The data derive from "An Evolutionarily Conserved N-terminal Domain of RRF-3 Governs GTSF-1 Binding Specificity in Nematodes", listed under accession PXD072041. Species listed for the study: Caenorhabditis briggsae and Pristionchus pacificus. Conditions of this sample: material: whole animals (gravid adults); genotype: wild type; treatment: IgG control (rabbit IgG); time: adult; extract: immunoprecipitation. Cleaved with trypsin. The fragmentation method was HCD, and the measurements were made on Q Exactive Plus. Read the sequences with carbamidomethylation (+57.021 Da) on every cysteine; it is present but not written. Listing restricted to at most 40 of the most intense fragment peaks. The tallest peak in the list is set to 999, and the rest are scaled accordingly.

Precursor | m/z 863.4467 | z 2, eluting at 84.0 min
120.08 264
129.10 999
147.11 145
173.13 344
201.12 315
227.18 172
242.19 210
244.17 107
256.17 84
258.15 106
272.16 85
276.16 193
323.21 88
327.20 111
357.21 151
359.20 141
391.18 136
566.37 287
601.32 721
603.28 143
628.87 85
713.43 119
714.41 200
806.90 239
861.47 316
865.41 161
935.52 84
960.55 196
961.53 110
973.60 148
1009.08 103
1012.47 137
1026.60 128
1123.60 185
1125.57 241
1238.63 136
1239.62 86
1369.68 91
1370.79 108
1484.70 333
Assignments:
y1 +K: 147.11
y2 +E: 276.16
y3 +D: 391.18
y5 +PL: 601.32
y6 +L: 714.41
y7 +F: 861.47
y8 +V: 960.55
y9 +Y: 1123.60
y10 +D: 1238.63
y11 +M: 1369.68
y12 +D: 1484.70
y13++ +K: 806.90
b2 +IK: 242.19
b3 +D: 357.21
b5 +MD: 603.28
b7 +YV: 865.41
b8 +F: 1012.47
b9 +L: 1125.57
y1-H2O: 129.10
y2-H2O: 258.15
immonium F: 120.08
Possible identities:
1) IKDMDYVFLPLDEK, probability 0.99
Elemental formula: C80H124N16O24S; Monoisotopic mass: 1724.8695 Da; Mass error: +5.4 ppm; Share of listed intensity explained: 66%; Cleavages seen: 12 of 13; Order not fixed by the main ion series: P10-L11